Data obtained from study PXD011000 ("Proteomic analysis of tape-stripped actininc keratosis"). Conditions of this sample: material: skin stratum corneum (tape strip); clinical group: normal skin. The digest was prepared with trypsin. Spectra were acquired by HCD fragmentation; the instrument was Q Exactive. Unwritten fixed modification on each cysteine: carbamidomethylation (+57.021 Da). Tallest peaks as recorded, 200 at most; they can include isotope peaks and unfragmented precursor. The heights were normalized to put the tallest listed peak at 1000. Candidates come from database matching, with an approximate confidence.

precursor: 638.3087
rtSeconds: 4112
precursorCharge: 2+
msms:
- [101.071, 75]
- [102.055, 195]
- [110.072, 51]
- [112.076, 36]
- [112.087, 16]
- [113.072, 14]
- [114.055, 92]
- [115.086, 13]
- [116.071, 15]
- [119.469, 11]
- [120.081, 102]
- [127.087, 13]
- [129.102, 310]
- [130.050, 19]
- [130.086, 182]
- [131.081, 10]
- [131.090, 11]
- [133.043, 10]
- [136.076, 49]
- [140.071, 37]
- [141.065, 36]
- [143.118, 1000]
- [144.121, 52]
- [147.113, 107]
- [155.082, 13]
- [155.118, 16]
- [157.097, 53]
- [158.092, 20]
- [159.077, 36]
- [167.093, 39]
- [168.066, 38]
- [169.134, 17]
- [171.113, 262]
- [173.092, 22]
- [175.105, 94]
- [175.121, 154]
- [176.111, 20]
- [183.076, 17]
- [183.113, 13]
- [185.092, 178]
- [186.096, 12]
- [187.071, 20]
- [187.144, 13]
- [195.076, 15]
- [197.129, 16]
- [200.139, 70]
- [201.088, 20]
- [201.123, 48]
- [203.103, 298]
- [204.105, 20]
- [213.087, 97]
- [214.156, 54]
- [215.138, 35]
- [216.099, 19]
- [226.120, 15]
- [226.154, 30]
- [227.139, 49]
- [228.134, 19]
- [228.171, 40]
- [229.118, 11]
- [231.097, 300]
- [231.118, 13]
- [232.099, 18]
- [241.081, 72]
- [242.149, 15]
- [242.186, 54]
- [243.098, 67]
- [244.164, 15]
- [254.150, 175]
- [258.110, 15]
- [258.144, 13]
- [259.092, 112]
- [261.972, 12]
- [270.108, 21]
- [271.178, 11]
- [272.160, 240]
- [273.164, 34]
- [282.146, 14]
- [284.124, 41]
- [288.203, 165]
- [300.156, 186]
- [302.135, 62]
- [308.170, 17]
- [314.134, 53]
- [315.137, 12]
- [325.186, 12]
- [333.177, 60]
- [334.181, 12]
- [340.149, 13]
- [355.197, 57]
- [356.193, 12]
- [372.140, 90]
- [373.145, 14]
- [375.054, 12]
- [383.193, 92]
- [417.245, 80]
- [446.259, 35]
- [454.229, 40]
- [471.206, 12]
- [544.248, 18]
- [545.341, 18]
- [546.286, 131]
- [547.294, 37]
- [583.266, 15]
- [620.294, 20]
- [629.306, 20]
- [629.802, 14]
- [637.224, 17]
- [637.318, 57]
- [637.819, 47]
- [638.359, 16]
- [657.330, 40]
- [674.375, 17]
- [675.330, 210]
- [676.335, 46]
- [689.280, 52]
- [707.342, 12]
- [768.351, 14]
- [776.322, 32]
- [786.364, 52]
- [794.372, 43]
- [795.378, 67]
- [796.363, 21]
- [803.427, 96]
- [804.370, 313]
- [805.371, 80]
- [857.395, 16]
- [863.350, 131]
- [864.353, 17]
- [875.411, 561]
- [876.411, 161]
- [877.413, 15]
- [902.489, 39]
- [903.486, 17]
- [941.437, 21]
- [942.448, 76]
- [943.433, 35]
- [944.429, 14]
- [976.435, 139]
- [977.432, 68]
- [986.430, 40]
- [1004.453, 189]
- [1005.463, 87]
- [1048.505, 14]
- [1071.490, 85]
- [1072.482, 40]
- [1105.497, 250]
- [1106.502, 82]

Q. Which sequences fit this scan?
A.
* GLTEAEEEELR, probability 0.99

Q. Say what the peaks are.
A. 102.055 Imm-E, 112.087 Imm-R-NH3, 143.118 a2+, 144.121 a2+ M+1, 158.092 y1-NH3+, 171.113 b2+, 173.092 internal-EA-CO, 175.121 y1+, 183.076 internal-EA-H2O, 187.144 internal-LT-CO, 197.129 internal-LT-H2O, 201.088 internal-EA, 203.103 internal-TE-CO, 204.105 internal-TE-CO M+1, 213.087 internal-TE-H2O, 215.138 internal-LT, 231.097 internal-TE, 232.099 internal-TE M+1, 241.081 internal-EE-H2O, 244.164 a3+, 254.150 b3-H2O+, 259.092 internal-EE, 271.178 y2-NH3+, 272.160 b3+, 273.164 b3+ M+1, 284.124 internal-TEA-H2O, 288.203 y2+, 302.135 internal-TEA, 383.193 b4-H2O+, 417.245 y3+, 454.229 b5-H2O+, 544.248 y9-H2O++, 546.286 y4+, 547.294 y4+ M+1, 583.266 b6-H2O+, 629.306 parent-H2O++, 629.802 parent-H2O++ M+1, 675.330 y5+, 676.335 y5+ M+1, 786.364 y6-H2O+, 804.370 y6+, 805.371 y6+ M+1, 857.395 y7-H2O+, 875.411 y7+, 876.411 y7+ M+1, 877.413 y7+ M+2, 986.430 y8-H2O+, 1004.453 y8+, 1005.463 y8+ M+1, 1105.497 y9+, 1106.502 y9+ M+1

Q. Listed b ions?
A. b2 and b3.

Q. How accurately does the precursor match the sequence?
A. The expected m/z is 638.3068, making the error +3.0 ppm.

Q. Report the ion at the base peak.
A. m/z 143.118 corresponds to a2+, i.e. the first 2 residues (GL), charge 1+, minus CO.

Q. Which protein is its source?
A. Tumor protein D54 (TPD52L2, O43399), residues 40 to 50.